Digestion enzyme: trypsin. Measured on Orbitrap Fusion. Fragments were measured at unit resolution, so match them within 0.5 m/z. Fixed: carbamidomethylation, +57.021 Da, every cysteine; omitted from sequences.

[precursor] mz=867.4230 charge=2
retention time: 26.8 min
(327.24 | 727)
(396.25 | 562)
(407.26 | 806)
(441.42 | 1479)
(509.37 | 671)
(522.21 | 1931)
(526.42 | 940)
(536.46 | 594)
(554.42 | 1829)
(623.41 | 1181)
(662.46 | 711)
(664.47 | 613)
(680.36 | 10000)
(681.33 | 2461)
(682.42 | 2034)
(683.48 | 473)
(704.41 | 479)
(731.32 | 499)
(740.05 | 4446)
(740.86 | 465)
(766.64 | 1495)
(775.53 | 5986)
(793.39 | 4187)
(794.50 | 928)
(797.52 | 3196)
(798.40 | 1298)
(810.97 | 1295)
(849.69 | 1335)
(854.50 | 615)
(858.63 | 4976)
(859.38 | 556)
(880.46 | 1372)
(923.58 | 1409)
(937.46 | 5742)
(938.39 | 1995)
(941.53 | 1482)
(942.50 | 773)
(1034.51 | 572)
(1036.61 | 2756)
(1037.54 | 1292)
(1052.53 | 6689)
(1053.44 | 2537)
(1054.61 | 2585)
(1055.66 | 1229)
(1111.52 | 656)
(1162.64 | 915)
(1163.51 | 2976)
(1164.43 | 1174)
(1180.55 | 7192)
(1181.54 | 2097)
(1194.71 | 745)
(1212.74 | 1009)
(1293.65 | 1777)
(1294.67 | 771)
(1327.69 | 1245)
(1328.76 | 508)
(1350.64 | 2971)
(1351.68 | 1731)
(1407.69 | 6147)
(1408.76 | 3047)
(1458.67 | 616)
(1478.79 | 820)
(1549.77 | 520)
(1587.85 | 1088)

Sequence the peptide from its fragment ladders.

The precursor has m/z 867.4230 and charge 2+, which gives a neutral mass of 1732.831 Da.

y ions read from the C-terminal end; the starting point is water plus a proton (19.018):
y? 407.26: +388.24 = a stretch that the mass alone does not identify
y? 522.21: +114.95 = D
y? 623.41: +101.20 = T
y? 680.36: +56.95 = G
y? 793.39: +113.03 = L/I
y? 880.46: +87.07 = S
y? 937.46: +57.00 = G
y? 1052.53: +115.07 = D
y? 1180.55: +128.02 = K/Q
y? 1293.65: +113.10 = L/I
y? 1350.64: +56.99 = G
y? 1407.69: +57.05 = G
y? 1478.79: +71.10 = A
y? 1549.77: +70.98 = A
Step from the last y ion to MH+: 184.07 = a mass that would fit A + L/I, or P + S

b-ion ladder, read starting at the N-terminus, from a single proton (1.007):
b? 327.24: +326.23 = perhaps Y + Y
b? 441.42: +114.18 = perhaps N, or G + G
b? 554.42: +113.00 = L/I
b? 682.42: +128.00 = K/Q
b? 797.52: +115.10 = D
b? 854.50: +56.98 = G
b? 941.53: +87.03 = S
b? 1054.61: +113.08 = L/I
b? 1111.52: +56.91 = G
b? 1212.74: +101.22 = T
b? 1327.69: +114.95 = D
b? 1458.67: +130.98 = M
b? 1587.85: +129.18 = E
From the final b ion to the whole peptide (MH+ minus water): 127.98 = K/Q

Result: <gap 184.07>AAGGL(K/Q)DGSLGTDME(K/Q), incomplete where a mass is shown. I and L are not distinguished.

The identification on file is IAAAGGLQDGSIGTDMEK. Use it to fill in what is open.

IA accounts for the 184.07 gap (calc. 184.121).
Peptide mass: 1732.830 Da (calculated).

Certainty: firm, 99%
Explained peaks: y3+ 407.26 | y4+ 522.21 | y5+ 623.41 | y6+ 680.36 | y7+ 793.39 | y8+ 880.46 | y9+ 937.46 | y10+ 1052.53 | y11+ 1180.55 | y12+ 1293.65 | y13+ 1350.64 | y14+ 1407.69 | y14++ 704.41 | y15+ 1478.79 | y15++ 740.05 | y16+ 1549.77 | y16++ 775.53 | y17++ 810.97 | b4+ 327.24 | b6+ 441.42 | b7+ 554.42 | b8+ 682.42 | b9+ 797.52 | b10+ 854.50 | b11+ 941.53 | b12+ 1054.61 | b13+ 1111.52 | b14+ 1212.74 | b15+ 1327.69 | b16+ 1458.67 | b17+ 1587.85 | y6-H2O+ 662.46 | y10-H2O+ 1034.51 | y11-H2O+ 1162.64 | y11-NH3+ 1163.51 | y16-H2O++ 766.64 | b7-H2O+ 536.46 | b8-H2O+ 664.47 | b11-H2O+ 923.58 | b12-H2O+ 1036.61 | b14-H2O+ 1194.71 | a7+ 526.42 | prec-H2O++ 858.63 | y6+ M+1 681.33 | b8+ M+1 683.48 | y7+ M+1 794.50 | b9+ M+1 798.40 | y9+ M+1 938.39 | b11+ M+1 942.50 | y10+ M+1 1053.44 | b12+ M+1 1055.66 | y11-NH3+ M+1 1164.43 | y11+ M+1 1181.54 | y12+ M+1 1294.67 | b15+ M+1 1328.76 | y13+ M+1 1351.68 | y14+ M+1 1408.76